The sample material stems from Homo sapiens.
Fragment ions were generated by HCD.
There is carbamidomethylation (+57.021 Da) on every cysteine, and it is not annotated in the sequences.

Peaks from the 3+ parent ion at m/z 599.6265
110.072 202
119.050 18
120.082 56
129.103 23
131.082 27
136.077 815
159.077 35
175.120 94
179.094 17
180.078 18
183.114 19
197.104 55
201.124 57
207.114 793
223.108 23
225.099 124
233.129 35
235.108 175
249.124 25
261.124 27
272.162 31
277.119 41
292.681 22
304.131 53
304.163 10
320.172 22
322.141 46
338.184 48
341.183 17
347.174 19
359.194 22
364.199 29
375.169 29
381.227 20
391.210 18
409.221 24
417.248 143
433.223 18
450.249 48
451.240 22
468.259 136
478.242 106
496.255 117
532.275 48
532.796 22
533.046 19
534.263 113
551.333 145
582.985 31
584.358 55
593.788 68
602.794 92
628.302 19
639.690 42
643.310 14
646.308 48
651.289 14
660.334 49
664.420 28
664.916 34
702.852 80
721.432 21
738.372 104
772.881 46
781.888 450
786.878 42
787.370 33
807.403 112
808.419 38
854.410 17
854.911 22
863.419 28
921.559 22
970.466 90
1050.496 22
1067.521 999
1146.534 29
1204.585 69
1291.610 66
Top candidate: AYSALSHPYFQDLER - 99%
Chemical formula: C82H117N21O25
Precursor error: +2.6 ppm
Share of listed intensity explained: 80%
Cleavages seen: 14 of 14
Protein: Cyclin-dependent kinase 6 (CDK6, Q00534)
Order taken from the database: none
Fragment annotation: imm(H) 110.072, imm(F) 120.082, int SA-CO 131.082, imm(Y) 136.077, int SA 159.077, y1 175.120, int LS-H2O 183.114, int SH-CO 197.104, int LS 201.124, a2 207.114, int SH 225.099, int PY-CO 233.129, b2 235.108, int PY 261.124, int SAL 272.162, b3-H2O 304.131, y2 304.163, int LSH-H2O 320.172, b3 322.141, int LSH 338.184, int SALS 359.194, b4-H2O 375.169, int ALSH 409.221, y3 417.248, y4 532.275, y8(2+) 534.263, y9-H2O(2+) 593.788, y9(2+) 602.794, y5-NH3 643.310, y10(2+) 646.308, y5 660.334, y11(2+) 702.852, y12(2+) 738.372, y13-H2O(2+) 772.881, y13(2+) 781.888, y6 807.403, y14-H2O(2+) 854.410, y14-NH3(2+) 854.911, y14(2+) 863.419, y7 970.466, y8-NH3 1050.496, y8 1067.521, y9 1204.585, y10 1291.610